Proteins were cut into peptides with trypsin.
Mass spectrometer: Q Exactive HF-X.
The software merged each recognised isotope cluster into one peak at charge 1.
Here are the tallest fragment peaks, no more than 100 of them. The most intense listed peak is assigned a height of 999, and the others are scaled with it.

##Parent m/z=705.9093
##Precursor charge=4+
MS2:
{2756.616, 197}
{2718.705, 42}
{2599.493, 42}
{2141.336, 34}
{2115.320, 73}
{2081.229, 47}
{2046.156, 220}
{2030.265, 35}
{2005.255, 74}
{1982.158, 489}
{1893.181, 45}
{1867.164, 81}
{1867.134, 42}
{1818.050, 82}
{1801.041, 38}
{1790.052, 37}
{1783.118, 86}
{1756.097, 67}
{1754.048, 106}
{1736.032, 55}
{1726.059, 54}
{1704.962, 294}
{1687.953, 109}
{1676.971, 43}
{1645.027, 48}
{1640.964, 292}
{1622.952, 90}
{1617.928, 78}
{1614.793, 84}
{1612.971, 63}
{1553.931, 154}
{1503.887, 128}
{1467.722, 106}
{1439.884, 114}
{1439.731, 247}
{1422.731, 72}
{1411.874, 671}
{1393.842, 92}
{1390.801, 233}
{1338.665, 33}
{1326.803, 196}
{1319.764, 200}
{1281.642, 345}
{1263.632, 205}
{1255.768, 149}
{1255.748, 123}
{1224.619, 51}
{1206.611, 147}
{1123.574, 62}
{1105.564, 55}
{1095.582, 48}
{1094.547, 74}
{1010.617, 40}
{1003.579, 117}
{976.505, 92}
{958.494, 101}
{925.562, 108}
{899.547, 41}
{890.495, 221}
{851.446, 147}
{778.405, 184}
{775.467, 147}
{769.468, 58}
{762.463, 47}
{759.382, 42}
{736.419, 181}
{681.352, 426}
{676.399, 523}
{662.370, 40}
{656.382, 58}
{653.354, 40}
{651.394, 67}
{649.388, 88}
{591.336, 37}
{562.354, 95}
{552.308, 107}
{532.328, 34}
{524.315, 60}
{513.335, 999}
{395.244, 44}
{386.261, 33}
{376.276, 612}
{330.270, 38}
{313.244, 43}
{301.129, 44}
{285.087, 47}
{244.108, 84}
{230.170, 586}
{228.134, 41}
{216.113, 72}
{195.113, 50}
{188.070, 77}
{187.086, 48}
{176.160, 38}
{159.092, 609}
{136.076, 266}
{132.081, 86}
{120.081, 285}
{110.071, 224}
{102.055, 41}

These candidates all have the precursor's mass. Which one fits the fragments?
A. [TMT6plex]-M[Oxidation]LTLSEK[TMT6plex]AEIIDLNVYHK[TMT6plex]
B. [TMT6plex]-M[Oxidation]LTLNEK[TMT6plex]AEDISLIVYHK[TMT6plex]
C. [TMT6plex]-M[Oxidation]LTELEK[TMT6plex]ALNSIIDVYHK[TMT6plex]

Selected: C, [TMT6plex]-M[Oxidation]LTELEK[TMT6plex]ALNSIIDVYHK[TMT6plex].

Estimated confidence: almost certain
Annotation:
  376.276 y1+
  513.335 y2+
  676.399 y3+
  775.467 y4+
  890.495 y5+
  1003.579 y6+
  591.336 b3+
  1319.764 b7+
  1390.801 b8+
  1503.887 b9+
  1617.928 b10+
  1704.962 b11+
  1818.050 b12+
  2046.156 b14+
  656.382 b4-CH4SO+
  769.468 b5-CH4SO+
  1255.768 b7-CH4SO+
  1326.803 b8-CH4SO+
  1439.884 b9-CH4SO+
  1553.931 b10-CH4SO+
  1640.964 b11-CH4SO+
  1754.048 b12-CH4SO+
  1867.134 b13-CH4SO+
  1982.158 b14-CH4SO+
  2081.229 b15-CH4SO+
  1676.971 a11+
  1790.052 a12+
  102.055 imm(E)
  110.071 imm(H)
  136.076 imm(Y)
  230.170 tag ion